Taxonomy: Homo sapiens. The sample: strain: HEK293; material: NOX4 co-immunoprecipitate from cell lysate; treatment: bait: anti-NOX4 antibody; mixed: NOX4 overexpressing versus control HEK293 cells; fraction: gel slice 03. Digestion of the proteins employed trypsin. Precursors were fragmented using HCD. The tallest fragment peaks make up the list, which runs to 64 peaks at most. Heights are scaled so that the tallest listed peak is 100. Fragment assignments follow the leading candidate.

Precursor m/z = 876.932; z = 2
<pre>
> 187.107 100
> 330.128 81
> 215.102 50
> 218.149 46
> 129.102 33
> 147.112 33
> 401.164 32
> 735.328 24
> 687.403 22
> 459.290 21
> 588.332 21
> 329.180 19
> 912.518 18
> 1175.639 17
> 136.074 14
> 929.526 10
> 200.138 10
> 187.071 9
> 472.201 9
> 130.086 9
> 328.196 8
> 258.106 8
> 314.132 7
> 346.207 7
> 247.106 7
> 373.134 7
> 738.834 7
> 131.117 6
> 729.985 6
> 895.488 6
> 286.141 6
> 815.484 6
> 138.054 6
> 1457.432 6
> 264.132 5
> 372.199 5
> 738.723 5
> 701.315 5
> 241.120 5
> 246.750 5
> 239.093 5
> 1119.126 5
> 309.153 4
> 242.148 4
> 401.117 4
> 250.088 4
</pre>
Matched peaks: 147.112 -> y(1) +K, 218.149 -> y(2) +A, 346.207 -> y(3) +Q, 459.290 -> y(4) +L, 588.332 -> y(5) +E, 687.403 -> y(6) +V, 815.484 -> y(7) +K, 929.526 -> y(8) +N, 129.102 -> y(1)-H2O, 130.086 -> y(1)-NH3, 200.138 -> y(2)-H2O, 328.196 -> y(3)-H2O, 329.180 -> y(3)-NH3, 912.518 -> y(8)-NH3, 136.074 -> imm. Y
Leading candidate: [Acetyl]-DVDSAYMNKVELQAK [90%]
Calculated monoisotopic mass: 1751.8400 Da
Intensity explained: 38%
From protein: Keratin, type II cytoskeletal 3 (KRT3, P12035)
Measured neutral mass: 1751.849 Da
Order not shown by the fragments: D1-M7